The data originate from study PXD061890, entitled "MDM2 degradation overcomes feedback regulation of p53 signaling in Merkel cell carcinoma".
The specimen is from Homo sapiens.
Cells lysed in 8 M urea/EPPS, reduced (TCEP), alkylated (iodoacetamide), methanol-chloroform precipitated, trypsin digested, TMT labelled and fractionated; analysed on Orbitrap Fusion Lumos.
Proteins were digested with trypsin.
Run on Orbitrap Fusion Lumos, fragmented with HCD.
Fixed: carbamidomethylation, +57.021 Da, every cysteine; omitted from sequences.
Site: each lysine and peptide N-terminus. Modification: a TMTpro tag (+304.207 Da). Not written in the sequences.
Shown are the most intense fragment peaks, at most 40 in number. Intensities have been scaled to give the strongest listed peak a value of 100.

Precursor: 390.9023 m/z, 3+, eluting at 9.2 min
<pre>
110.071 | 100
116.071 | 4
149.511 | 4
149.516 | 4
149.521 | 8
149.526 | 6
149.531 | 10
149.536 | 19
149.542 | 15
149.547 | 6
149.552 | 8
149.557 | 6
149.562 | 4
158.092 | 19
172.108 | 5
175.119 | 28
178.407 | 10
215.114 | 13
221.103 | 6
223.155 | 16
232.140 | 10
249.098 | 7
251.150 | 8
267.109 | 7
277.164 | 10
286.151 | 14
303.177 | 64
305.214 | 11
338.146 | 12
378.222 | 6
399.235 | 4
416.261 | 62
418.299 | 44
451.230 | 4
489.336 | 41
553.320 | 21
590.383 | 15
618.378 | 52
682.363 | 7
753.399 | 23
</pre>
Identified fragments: 110.07 = imm H, 158.09 = y1-NH3, 175.12 = y1, 215.11 = y2-NH3, 223.16 = int(HI-CO), 232.14 = y2, 249.10 = int(EH-H2O), 251.15 = int(HI), 267.11 = int(EH), 277.16 = y5++, 286.15 = y3-NH3, 303.18 = y3, 305.21 = tag ion, 338.15 = int(AEH), 378.22 = b4++, 399.24 = y4-NH3, 416.26 = y4, 418.30 = b1, 451.23 = int(AEHI), 489.34 = b2, 553.32 = y5, 590.38 = a3, 618.38 = b3, 682.36 = y6, 753.40 = y7
Ranking:
- IAEHIAGR [confident]
PTMs: only the fixed ones | Calculated mass: 1169.6841 Da | Error: +0.8 ppm | Explained intensity: 84% | Source protein: Trimethylguanosine synthase (TGS1, Q96RS0) | Taxon: Homo sapiens